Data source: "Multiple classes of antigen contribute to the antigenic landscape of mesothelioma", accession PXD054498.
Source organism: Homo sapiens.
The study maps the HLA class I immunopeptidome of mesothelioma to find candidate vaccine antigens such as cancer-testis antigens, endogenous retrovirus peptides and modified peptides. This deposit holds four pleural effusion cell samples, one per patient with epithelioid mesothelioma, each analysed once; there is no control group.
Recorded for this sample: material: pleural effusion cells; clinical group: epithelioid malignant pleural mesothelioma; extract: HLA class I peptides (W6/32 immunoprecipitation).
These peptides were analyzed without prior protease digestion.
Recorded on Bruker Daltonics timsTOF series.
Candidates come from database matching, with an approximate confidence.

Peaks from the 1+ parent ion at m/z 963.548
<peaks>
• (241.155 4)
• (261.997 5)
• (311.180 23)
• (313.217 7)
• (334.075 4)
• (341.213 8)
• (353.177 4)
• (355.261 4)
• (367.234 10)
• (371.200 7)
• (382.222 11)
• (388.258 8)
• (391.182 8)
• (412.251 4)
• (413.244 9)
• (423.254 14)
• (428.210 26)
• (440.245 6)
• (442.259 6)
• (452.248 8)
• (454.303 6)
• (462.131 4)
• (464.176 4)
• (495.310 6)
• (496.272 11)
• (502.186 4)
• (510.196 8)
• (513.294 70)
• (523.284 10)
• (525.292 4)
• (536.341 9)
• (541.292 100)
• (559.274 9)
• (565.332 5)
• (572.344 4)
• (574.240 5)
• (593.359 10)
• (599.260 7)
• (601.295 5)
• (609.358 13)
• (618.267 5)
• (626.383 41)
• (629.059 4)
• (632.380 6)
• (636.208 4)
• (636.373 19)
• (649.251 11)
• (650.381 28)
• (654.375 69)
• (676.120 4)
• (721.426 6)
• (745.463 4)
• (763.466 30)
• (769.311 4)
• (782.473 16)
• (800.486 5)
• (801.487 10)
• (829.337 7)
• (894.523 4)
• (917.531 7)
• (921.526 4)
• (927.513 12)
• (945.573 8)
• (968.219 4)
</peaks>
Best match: AELGGLLKY 0.95
Modifications: none
Elemental formula: C45H74N10O13
Calculated mass: 962.5437 Da
Bonds covered: 7 of 8
Source protein: 26S proteasome non-ATPase regulatory subunit 11 (PSMD11, O00231)
Position in protein: 64-72
Species: Homo sapiens
Precursor neutral mass: 962.541 Da
Matched peaks: 341.213 int. LGGL, 353.177 b4-H2O, 355.261 int. LLK, 423.254 y3, 428.210 b5, 513.294 a6, 523.284 b6-H2O, 536.341 y4, 541.292 b6, 593.359 y5, 626.383 a7, 636.373 b7-H2O, 650.381 y6, 654.375 b7, 763.466 y7, 782.473 b8